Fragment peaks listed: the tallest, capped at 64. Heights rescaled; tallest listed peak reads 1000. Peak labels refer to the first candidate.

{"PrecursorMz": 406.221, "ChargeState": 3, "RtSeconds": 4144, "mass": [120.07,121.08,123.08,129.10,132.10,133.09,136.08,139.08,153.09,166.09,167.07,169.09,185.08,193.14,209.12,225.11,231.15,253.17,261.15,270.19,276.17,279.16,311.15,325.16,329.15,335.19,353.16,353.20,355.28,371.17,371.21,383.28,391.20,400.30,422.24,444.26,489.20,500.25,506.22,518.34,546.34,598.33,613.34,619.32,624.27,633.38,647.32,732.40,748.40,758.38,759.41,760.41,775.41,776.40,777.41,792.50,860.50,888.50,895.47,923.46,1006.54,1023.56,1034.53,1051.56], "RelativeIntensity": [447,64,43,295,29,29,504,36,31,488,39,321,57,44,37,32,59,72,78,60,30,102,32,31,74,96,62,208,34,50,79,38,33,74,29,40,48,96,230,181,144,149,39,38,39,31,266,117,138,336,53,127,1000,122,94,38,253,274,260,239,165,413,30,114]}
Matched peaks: y1 166.09 | y2 329.15 | y4 598.33 | b2 276.17 | b3 391.20 | b4 506.22 | b5 619.32 | b6 775.41 | b7 888.50 | b8 1051.56 | y7-H2O 923.46 | b4-NH3 489.20 | b6-NH3 758.38 | b8-NH3 1034.53 | a7 860.50 | a8 1023.56 | IR internal 270.19 | IRI internal 383.28 | DDIR internal 500.25 | IRIY internal 546.34 | immonium Y 136.08
Assignment: KFDDIRIYF - firm, 99%
Mods: none
Molecular formula: C59H85N13O15
Calculated monoisotopic mass: 1215.6288 Da
Cleavages seen: 7 of 8
Protein match: NFX1-type zinc finger-containing protein 1 (ZNFX1, Q9P2E3)
Organism: Homo sapiens
Precursor neutral mass: 1215.641 Da

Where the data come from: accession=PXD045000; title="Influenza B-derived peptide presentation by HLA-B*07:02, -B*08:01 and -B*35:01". The biological material was derived from Homo sapiens. The study identifies influenza B virus peptides presented by HLA-B*07:02, -B*08:01 and -B*35:01, using C1R B-lymphoblastoid cells transfected with each allele, infected with influenza B or left uninfected, and profiling HLA class I immunopeptidomes. This deposit holds the uninfected C1R.B*07:02 and C1R.B*35:01 samples, each split into 9 peptide fraction pools. Experimental condition: strain: C1R.B*35:01; material: B-lymphoblastoid cells; genotype: transfected with HLA-B*35:01; treatment: uninfected; extract: HLA class I peptides immunopurified with W6/32 antibody; fraction: pool 4. Keep in mind that nobody digested this sample with a protease before measuring it. What were the spectra measured on? Q Exactive.